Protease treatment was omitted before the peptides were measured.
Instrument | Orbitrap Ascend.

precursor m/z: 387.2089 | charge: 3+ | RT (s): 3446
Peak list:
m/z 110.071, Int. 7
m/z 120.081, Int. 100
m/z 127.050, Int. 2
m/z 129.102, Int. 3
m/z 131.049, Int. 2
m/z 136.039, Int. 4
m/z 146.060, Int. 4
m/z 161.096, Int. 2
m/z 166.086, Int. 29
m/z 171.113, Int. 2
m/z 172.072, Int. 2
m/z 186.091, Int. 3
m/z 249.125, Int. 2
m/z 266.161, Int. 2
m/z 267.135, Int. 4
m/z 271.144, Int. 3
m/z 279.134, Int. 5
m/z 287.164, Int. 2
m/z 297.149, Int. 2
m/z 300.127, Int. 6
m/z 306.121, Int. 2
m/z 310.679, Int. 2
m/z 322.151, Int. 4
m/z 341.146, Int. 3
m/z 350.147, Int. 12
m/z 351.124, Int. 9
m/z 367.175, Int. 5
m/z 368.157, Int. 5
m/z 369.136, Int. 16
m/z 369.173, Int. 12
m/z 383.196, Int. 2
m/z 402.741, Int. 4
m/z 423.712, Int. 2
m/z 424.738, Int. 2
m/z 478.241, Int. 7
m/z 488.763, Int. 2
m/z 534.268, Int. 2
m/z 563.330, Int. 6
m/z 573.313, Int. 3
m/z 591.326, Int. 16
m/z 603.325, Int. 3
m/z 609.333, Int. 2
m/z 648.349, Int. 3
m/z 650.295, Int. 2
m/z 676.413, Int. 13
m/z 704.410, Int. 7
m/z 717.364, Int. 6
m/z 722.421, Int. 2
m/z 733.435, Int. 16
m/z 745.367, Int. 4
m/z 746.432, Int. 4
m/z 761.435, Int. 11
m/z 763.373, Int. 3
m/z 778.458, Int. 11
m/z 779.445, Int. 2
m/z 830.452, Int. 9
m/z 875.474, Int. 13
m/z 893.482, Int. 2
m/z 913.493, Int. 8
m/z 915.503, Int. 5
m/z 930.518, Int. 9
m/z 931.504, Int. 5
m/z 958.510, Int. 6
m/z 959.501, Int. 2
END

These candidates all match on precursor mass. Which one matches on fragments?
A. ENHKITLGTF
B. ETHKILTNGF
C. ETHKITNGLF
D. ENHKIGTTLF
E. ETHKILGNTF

E

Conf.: high
Peak labels:
m/z 110.071: imm. H
m/z 120.081: imm. F
m/z 166.086: y1
m/z 171.113: LG internal
m/z 172.072: GN internal
m/z 249.125: y2-H2O
m/z 266.161: HK internal
m/z 267.135: y2
m/z 350.147: b3-H2O
m/z 368.157: b3
m/z 478.241: b4-H2O
m/z 488.763: b9-H2O²⁺
m/z 591.326: b5-H2O
m/z 609.333: b5
m/z 704.410: b6-H2O
m/z 722.421: b6
m/z 761.435: b7-H2O
m/z 779.445: b7
m/z 875.474: b8-H2O
m/z 893.482: b8